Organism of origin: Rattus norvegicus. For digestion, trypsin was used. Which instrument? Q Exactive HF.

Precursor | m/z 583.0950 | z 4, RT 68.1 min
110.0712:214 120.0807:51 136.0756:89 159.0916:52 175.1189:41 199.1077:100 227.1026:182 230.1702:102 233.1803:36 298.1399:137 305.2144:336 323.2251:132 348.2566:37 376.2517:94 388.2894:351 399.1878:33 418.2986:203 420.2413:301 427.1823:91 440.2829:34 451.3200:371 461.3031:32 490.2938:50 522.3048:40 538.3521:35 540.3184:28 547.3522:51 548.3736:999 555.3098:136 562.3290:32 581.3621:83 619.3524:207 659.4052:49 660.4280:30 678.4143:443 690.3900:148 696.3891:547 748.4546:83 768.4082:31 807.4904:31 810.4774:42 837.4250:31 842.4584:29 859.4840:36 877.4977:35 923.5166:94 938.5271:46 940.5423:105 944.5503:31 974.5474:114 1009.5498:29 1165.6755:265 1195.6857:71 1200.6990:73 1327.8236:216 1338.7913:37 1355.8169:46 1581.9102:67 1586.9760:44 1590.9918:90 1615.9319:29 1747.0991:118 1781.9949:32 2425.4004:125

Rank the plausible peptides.
[TMTpro]-IYDLNK[TMTpro]PEAEPK[TMTpro], 0.99

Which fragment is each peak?
451.3200 (y1) | 548.3736 (y2) | 748.4546 (y4) | 877.4977 (y5) | 974.5474 (y6) | 418.2986 (b1) | 581.3621 (b2) | 696.3891 (b3) | 923.5166 (b5) | 1355.8169 (b6) | 678.4143 (b6^2+) | 1581.9102 (b8) | 1781.9949 (b10) | 659.4052 (y3-H2O) | 859.4840 (y5-H2O) | 1338.7913 (b6-NH3) | 1327.8236 (a6) | 199.1077 (PE-CO internal) | 227.1026 (PE internal) | 298.1399 (PEA internal) | 427.1823 (PEAE internal) | 547.3522 (NK[TMTpro] internal) | 136.0756 (imm Y) | 305.2144 (whole tag)

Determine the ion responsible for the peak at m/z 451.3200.
The ion y1 gives the peak at m/z 451.3200; it corresponds to the last residue (K), charge 1+.